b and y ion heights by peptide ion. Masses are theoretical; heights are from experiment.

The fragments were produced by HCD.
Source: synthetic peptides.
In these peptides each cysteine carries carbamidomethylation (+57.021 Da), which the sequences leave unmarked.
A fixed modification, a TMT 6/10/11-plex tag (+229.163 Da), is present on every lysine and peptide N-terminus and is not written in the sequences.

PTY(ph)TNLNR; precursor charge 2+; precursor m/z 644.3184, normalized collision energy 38
175.119,100 y1;
289.162,10 y2;
402.246,10 y3;
428.271,13 b2;
516.289,5 y4;
617.337,6 y5;
671.300,14 b3;
772.348,6 b4;
860.366,5 y6;
886.391,30 b5;
961.414,8 y7;
999.475,13 b6

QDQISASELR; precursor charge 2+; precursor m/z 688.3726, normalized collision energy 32
175.119,98 y1;
288.203,78 y2;
358.229,34 b1;
417.246,4 y3;
473.256,100 b2;
504.278,10 y4;
575.315,10 y5;
601.314,39 b3;
662.347,29 y6;
714.398,42 b4;
775.431,21 y7;
801.430,25 b5;
872.468,28 b6;
903.489,78 y8;
959.500,21 b7;
1018.516,53 y9;
1088.542,75 b8;
1201.626,45 b9

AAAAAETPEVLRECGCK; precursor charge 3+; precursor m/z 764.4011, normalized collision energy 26
301.207,34 b1;
372.244,23 b2;
376.276,11 y1;
443.282,24 b3;
514.319,24 b4;
536.306,5 y2;
585.356,12 b5;
593.328,11 y3;
625.831,50 y8++;
705.401,19 b12++;
714.398,65 b6;
738.879,22 y10++;
769.922,11 b13++;
789.402,100 y11++;
815.446,36 b7;
849.938,7 b14++;
853.924,16 y12++;
882.401,15 y5;
889.442,41 y13++;
924.961,46 y14++;
958.464,5 b16++;
960.479,42 y15++;
995.998,61 y16++;
1041.541,27 b9

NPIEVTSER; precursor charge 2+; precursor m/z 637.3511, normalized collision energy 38
175.119,57 y1;
304.162,4 y2;
344.213,100 b1;
391.194,5 y3;
441.266,9 b2;
465.748,1 y8++;
492.241,7 y4;
554.350,16 b3;
591.310,26 y5;
683.393,50 b4;
720.352,15 y6;
782.461,20 b5;
833.436,7 y7;
883.509,9 b6;
930.489,76 y8;
970.541,3 b7;
1099.583,9 b8

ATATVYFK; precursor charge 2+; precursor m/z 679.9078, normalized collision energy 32
301.207,47 b1;
376.276,50 y1;
402.255,48 b2;
473.292,42 b3;
523.344,56 y2;
574.340,75 b4;
673.408,82 b5;
686.407,100 y3;
785.476,38 y4;
836.472,69 b6;
886.524,52 y5;
957.561,34 y6;
983.540,30 b7;
1058.608,68 y7

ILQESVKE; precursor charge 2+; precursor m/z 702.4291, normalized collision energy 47
343.254,100 b1;
456.338,46 b2;
505.318,40 y2;
584.397,31 b3;
604.387,10 y3;
691.419,20 y4;
713.440,23 b4;
800.472,22 b5;
820.461,10 y5;
899.540,6 b6;
948.520,4 y6;
1061.604,6 y7

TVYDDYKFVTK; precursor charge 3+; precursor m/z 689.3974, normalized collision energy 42
331.218,100 b1;
376.276,74 y1;
430.286,48 b2;
477.323,59 y2;
540.863,7 y5++;
576.392,30 y3;
593.350,15 b3;
622.394,36 y6++;
672.366,14 b7++;
679.908,16 y7++;
708.377,36 b4;
723.460,32 y4;
737.421,4 y8++;
745.900,10 b8++;
795.434,4 b9++;
818.953,6 y9++;
823.404,53 b5;
845.958,2 b10++;
868.487,6 y10++;
986.467,9 b6;
1080.718,2 y5;
1343.725,1 b7

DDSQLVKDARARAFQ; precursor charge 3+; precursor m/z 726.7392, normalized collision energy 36
147.076,15 y1;
294.145,6 y2;
345.197,22 b1;
365.182,1 y3;
374.714,1 y6++;
410.233,100 y7++;
460.224,50 b2;
467.746,4 y8++;
521.283,4 y4;
547.256,5 b3;
592.320,10 y5;
622.866,12 b7++;
646.375,3 y9++;
675.315,15 b4;
680.380,62 b8++;
695.909,3 y10++;
715.898,4 b9++;
748.421,2 y6;
752.451,3 y11++;
788.399,12 b5;
793.949,4 b10++;
816.481,2 y12++;
819.458,23 y7;
829.467,3 b11++;
859.997,28 y13++;
887.467,7 b6;
917.510,18 y14++;
934.485,3 y8;
1359.752,11 b8

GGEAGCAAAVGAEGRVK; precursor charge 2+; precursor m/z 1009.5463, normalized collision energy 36
287.192,17 b1;
344.213,17 b2;
376.276,31 y1;
473.256,81 b3;
475.344,18 y2;
544.293,46 b4;
593.859,5 y10++;
601.314,32 b5;
629.377,5 y11++;
631.445,4 y3;
688.467,100 y4;
737.904,7 y13++;
761.345,45 b6;
772.378,49 b15++;
773.422,24 y14++;
817.509,10 y5;
821.912,15 b16++;
832.382,48 b7;
866.454,7 y16++;
888.546,12 y6;
903.419,69 b8;
945.568,81 y7;
974.456,77 b9;
1044.636,41 y8;
1073.525,57 b10;
1115.673,55 y9;
1130.546,16 b11;
1186.711,50 y10;
1201.583,16 b12;
1257.748,41 y11;
1330.626,28 b13;
1387.647,6 b14;
1417.778,16 y12;
1474.800,34 y13;
1543.748,5 b15;
1545.837,46 y14;
1674.880,4 y15;
1731.901,8 y16

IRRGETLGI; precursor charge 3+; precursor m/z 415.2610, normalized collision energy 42
132.102,100 y1;
189.123,49 y2;
250.181,5 b2++;
328.232,12 b3++;
343.254,8 b1;
356.743,18 b4++;
373.214,1 y7++;
421.264,80 b5++;
471.788,27 b6++;
499.355,12 b2;
528.330,19 b7++;
556.841,8 b8++;
841.521,1 b5;
942.568,3 b6